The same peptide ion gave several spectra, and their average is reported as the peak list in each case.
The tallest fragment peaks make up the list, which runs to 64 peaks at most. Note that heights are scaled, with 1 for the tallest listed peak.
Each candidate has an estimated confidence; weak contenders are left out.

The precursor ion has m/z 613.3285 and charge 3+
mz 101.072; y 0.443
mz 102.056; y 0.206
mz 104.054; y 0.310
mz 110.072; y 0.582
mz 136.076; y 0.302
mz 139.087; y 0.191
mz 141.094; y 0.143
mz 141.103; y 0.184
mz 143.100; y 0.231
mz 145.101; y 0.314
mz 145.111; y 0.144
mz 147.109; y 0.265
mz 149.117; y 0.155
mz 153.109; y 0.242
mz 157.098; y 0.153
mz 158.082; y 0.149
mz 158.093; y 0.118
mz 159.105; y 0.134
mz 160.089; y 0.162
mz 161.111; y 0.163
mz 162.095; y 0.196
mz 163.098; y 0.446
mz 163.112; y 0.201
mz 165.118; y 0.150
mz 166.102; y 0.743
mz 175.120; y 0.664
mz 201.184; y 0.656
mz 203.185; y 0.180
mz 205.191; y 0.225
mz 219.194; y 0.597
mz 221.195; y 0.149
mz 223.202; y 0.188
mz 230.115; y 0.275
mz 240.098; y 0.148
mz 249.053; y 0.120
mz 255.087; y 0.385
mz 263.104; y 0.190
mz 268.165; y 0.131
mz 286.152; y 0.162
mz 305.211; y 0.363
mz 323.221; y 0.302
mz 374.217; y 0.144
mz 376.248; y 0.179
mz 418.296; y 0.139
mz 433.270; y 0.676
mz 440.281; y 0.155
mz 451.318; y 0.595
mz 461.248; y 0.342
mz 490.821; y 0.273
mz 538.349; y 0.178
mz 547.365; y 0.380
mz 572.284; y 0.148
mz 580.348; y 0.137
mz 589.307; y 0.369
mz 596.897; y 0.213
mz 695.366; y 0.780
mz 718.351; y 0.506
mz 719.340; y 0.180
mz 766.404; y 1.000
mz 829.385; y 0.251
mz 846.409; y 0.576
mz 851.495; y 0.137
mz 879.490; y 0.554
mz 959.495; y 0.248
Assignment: [iTRAQ8plex]-QFDALLQEQSAQR (almost certain)
Chemical formula: C72[13C]7H128N23[15N]O26
Intensity explained: 41%
Backbone bonds with an ion: 11 of 12
Source protein: Flavodoxin YqcA (yqcA, P65367)
Peak assignments:
mz 101.072; y 0.443; ion Q immonium
mz 102.056; y 0.206; ion E immonium
mz 104.054; y 0.310; ion n/a
mz 110.072; y 0.582; ion n/a
mz 136.076; y 0.302; ion n/a
mz 139.087; y 0.191; ion n/a
mz 141.094; y 0.143; ion n/a
mz 141.103; y 0.184; ion n/a
mz 143.100; y 0.231; ion n/a
mz 145.101; y 0.314; ion n/a
mz 145.111; y 0.144; ion n/a
mz 147.109; y 0.265; ion n/a
mz 149.117; y 0.155; ion n/a
mz 153.109; y 0.242; ion n/a
mz 157.098; y 0.153; ion n/a
mz 158.082; y 0.149; ion n/a
mz 158.093; y 0.118; ion y1-NH3
mz 159.105; y 0.134; ion n/a
mz 160.089; y 0.162; ion n/a
mz 161.111; y 0.163; ion n/a
mz 162.095; y 0.196; ion n/a
mz 163.098; y 0.446; ion n/a
mz 163.112; y 0.201; ion n/a
mz 165.118; y 0.150; ion n/a
mz 166.102; y 0.743; ion n/a
mz 175.120; y 0.664; ion y1
mz 201.184; y 0.656; ion n/a
mz 203.185; y 0.180; ion n/a
mz 205.191; y 0.225; ion n/a
mz 219.194; y 0.597; ion n/a
mz 221.195; y 0.149; ion n/a
mz 223.202; y 0.188; ion n/a
mz 230.115; y 0.275; ion n/a
mz 240.098; y 0.148; ion n/a
mz 249.053; y 0.120; ion n/a
mz 255.087; y 0.385; ion n/a
mz 263.104; y 0.190; ion n/a
mz 268.165; y 0.131; ion n/a
mz 286.152; y 0.162; ion y2-NH3
mz 305.211; y 0.363; ion tag ion
mz 323.221; y 0.302; ion n/a
mz 374.217; y 0.144; ion y3
mz 376.248; y 0.179; ion n/a
mz 418.296; y 0.139; ion n/a
mz 433.270; y 0.676; ion b1
mz 440.281; y 0.155; ion n/a
mz 451.318; y 0.595; ion n/a
mz 461.248; y 0.342; ion y4
mz 490.821; y 0.273; ion n/a
mz 538.349; y 0.178; ion n/a
mz 547.365; y 0.380; ion n/a
mz 572.284; y 0.148; ion y5-NH3
mz 580.348; y 0.137; ion b2
mz 589.307; y 0.369; ion y5
mz 596.897; y 0.213; ion n/a
mz 695.366; y 0.780; ion b3
mz 718.351; y 0.506; ion y6
mz 719.340; y 0.180; ion n/a
mz 766.404; y 1.000; ion b4
mz 829.385; y 0.251; ion y7-NH3
mz 846.409; y 0.576; ion y7
mz 851.495; y 0.137; ion a5
mz 879.490; y 0.554; ion b5
mz 959.495; y 0.248; ion y8

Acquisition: Species of origin: Escherichia coli. The spectra were recorded with HCD fragmentation.